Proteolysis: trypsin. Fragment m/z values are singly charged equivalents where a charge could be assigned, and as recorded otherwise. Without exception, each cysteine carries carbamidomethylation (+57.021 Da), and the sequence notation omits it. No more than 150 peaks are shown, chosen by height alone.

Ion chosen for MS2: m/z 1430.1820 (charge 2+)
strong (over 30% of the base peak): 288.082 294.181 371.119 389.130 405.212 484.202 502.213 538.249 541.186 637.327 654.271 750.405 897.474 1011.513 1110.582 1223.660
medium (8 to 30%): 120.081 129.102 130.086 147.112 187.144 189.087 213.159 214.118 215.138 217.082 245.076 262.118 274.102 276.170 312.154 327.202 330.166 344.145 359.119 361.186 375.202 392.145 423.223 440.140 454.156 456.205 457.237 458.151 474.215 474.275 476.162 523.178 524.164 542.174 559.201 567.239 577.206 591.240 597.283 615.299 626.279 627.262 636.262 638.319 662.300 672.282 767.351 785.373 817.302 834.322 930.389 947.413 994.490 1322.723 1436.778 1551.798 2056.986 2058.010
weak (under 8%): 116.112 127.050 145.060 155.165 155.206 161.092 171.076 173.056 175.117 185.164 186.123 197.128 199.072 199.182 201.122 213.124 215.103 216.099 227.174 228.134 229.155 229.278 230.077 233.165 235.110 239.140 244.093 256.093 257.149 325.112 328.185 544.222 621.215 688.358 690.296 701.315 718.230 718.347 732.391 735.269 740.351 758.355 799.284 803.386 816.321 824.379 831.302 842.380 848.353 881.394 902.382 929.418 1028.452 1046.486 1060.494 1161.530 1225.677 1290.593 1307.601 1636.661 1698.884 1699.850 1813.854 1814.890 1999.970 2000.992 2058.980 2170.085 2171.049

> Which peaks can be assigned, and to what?
120.08 = Imm-F; 129.10 = y1-H2O; 130.09 = y1-NH3; 145.06 = int(N(+0.98)G-CO); 147.11 = y1; 161.09 = a2; 171.08 = b2-H2O; 173.06 = int(N(+0.98)G); 185.16 = int(VI-CO); 186.12 = int(NV-CO); 187.14 = int(TL-CO); 189.09 = b2; 197.13 = int(TL-H2O); 199.07 = int(TN(+0.98)-H2O); 199.18 = int(LL-CO); 213.16 = int(VI); 214.12 = int(NV); 215.10 = int(VD); 215.14 = int(TL); 217.08 = int(TN(+0.98)); 227.17 = int(LL); 228.13 = int(LGG); 230.08 = int(DN); 244.09 = int(GGE); 245.08 = int(ED); 256.09 = int(TN(+0.98)G-H2O); 262.12 = int(NF); 274.10 = int(TN(+0.98)G); 276.17 = y2-H2O; 288.08 = int(N(+0.98)GD); 294.18 = y2; 312.15 = int(DTL-H2O); 327.20 = int(NVI); 328.19 = int(LVD); 330.17 = int(DTL); 344.15 = int(VDE); 359.12 = int(GGED); 361.19 = int(VNF); 375.20 = int(NFL); 389.13 = int(TN(+0.98)GD); 392.15 = int(EDF); 405.21 = y3-H2O; 423.22 = y3; 458.15 = b5-H2O; 476.16 = b5; 538.25 = y4; 559.20 = b6-H2O; 577.21 = b6; 662.30 = a7; 672.28 = b7-H2O; 690.30 = b7; 732.39 = y6-H2O; 750.41 = y6; 785.37 = b8-H2O; 803.39 = b8; 842.38 = b9-H2O; 897.47 = y7; 994.49 = y8-NH3; 1011.51 = y8; 1028.45 = b11-H2O; 1110.58 = y9; 1223.66 = y10; 1322.72 = y11; 1436.78 = y12; 1551.80 = y13; 1698.88 = y14; 1999.97 = y17; 2056.99 = y18; 2170.09 = y19

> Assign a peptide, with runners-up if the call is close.
* STN(+0.98)GDTLLGGEDFDNVIVNFLVDEFK (0.95)

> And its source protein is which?
Heat shock 70 kDa protein cognate 5 (LOC118278928, A0A5Q0TYX6, Spodoptera frugiperda), residues 273 to 298 (not unique: other genes encoding it, 4).